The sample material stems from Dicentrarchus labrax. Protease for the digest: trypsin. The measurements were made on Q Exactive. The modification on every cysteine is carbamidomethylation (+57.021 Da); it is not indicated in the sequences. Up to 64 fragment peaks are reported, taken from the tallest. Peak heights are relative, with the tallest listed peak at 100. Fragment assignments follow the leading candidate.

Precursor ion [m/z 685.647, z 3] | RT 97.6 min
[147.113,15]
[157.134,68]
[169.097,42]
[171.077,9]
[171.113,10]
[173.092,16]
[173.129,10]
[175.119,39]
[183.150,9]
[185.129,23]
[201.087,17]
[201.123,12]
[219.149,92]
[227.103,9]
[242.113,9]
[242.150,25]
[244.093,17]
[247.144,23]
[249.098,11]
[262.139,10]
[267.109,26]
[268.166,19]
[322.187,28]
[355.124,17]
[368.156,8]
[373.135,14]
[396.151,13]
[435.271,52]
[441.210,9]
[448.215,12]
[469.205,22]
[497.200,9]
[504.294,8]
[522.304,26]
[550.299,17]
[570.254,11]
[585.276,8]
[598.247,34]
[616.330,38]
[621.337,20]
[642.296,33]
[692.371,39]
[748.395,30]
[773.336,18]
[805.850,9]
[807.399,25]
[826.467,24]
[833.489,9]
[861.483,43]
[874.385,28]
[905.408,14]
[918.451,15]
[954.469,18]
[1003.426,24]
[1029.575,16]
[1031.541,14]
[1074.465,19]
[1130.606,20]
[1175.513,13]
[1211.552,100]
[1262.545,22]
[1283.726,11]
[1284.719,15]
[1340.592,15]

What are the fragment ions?
175.119  y1 +R
435.271  y3 +FI
550.299  y4 +D
621.337  y5 +A
692.371  y6 +A
807.399  y7 +D
954.469  y8 +F
1211.552  y10 +PC
1340.592  y11 +E
247.144  b2 +FV
219.149  a2
368.156  int. TEH
373.135  int. DAAD
396.151  int. EHE
469.205  int. TTEH
497.200  int. TEHE

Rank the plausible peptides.
FVTTEHEPCFDAADFIR
How sure: 0.99

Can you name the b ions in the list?
b2.

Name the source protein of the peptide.
Glycine amidinotransferase (A0A8C4DNE3), residues 257 to 273; the same sequence is also encoded elsewhere (other genes: 3).

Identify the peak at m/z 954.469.
m/z 954.469 is y8: the last 8 residues (FDAADFIR), charge 1+.